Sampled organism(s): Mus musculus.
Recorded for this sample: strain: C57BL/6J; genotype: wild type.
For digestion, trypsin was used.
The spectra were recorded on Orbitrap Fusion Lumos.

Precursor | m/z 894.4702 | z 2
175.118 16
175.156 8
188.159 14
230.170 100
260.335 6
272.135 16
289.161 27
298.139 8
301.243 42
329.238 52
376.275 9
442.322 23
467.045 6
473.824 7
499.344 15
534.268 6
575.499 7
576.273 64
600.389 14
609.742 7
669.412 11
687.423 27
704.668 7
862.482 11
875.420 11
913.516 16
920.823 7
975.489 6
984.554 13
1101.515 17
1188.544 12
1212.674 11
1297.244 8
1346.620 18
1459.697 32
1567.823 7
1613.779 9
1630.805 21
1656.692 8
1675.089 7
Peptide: (tmt)-VLGTSPEAIDSAENR - confident
Modified residues: a TMT 6/10/11-plex tag on the N-terminus; Elemental formula: C72[13C]4H127N20[15N]O28; Matched intensity: 77%; Backbone bonds with an ion: 10 of 14; From protein: Multifunctional protein CAD (Cad, B2RQC6); Protein's organism: Mus musculus; Neutral mass: 1786.926 Da; Order not shown by the fragments: P6-E7, I9-D10, S11-E13
Assigned peaks: 175.118: y1, 230.170: intact tag, 272.135: y2-NH3, 289.161: y2, 298.139: int. PEA, 301.243: a1, 329.238: b1, 442.322: b2, 499.344: b3, 576.273: y5, 600.389: b4, 669.412: b5-H2O, 687.423: b5, 875.420: y8, 913.516: b7, 984.554: b8, 1101.515: y10, 1188.544: y11, 1212.674: b10, 1346.620: y13, 1459.697: y14